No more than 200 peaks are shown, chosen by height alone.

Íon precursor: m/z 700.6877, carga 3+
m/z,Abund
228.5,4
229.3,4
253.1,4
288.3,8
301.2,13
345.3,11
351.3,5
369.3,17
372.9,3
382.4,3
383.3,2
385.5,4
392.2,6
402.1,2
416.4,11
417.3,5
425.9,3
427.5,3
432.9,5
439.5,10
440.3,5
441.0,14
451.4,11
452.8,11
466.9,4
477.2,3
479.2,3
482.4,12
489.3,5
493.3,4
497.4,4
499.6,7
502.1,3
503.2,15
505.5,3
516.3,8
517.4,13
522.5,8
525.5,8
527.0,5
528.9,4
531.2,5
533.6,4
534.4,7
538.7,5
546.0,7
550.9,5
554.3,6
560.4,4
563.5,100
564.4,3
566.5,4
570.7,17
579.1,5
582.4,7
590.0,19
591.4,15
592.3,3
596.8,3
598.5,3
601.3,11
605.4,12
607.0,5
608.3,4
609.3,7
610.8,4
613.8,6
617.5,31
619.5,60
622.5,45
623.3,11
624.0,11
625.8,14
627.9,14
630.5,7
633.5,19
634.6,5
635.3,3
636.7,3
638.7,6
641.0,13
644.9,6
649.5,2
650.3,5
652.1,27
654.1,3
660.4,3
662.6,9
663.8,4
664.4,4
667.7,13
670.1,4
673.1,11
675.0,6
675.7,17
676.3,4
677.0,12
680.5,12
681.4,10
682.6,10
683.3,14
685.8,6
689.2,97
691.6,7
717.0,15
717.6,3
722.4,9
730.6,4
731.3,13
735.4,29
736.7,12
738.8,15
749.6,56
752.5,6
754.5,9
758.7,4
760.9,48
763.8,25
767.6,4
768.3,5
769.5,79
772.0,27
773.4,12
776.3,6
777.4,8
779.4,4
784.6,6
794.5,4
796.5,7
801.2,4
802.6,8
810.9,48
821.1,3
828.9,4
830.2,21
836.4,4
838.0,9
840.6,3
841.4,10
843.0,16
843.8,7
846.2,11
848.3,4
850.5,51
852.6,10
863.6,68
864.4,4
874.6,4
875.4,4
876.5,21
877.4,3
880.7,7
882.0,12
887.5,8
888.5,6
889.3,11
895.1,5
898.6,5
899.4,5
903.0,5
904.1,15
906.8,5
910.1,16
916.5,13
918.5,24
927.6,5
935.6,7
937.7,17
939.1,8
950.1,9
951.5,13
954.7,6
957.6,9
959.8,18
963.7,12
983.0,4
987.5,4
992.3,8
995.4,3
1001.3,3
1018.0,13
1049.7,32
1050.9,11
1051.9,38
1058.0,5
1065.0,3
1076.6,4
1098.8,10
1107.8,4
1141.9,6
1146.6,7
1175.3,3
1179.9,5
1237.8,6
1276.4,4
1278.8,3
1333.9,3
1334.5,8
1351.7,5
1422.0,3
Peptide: (+304.21)-STELDSNWNWFQLR
Probability: 0.99
Runners-up: -
PTMs: a TMTpro tag on the N-terminus | Chemical formula: C89[13C]7H139N23[15N]2O28 | Calculated mass: 2099.0397 Da | Error: +0.8 ppm | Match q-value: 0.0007 | Protein: ADP-ribosylation factor GTPase-activating protein 2 (ARFGAP2, Q8N6H7) | Taxon: Homo sapiens | Residues the ladder does not order: S1-E3, L4-D5
Fragment ions: 288.3 (y2) | 416.4 (y3) | 563.5 (y4) | 749.6 (y5) | 863.6 (y6) | 1049.7 (y7) | 622.5 (b3) | 850.5 (b5) | 937.7 (b6) | 1051.9 (b7) | 1237.8 (b8) | 619.5 (b8(2+)) | 1351.7 (b9) | 769.5 (b10(2+)) | 843.0 (b11(2+)) | 963.7 (b13(2+)) | 667.7 (b9-H2O(2+)) | 564.4 (y4 13C) | 623.3 (b3 13C) | 1050.9 (y7 13C)

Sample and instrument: In terms of species, the sample is from Homo sapiens. For digestion, trypsin was used. Spectra were recorded on Orbitrap Eclipse using CID fragmentation. MS2 resolution: low (0.5 m/z tolerance).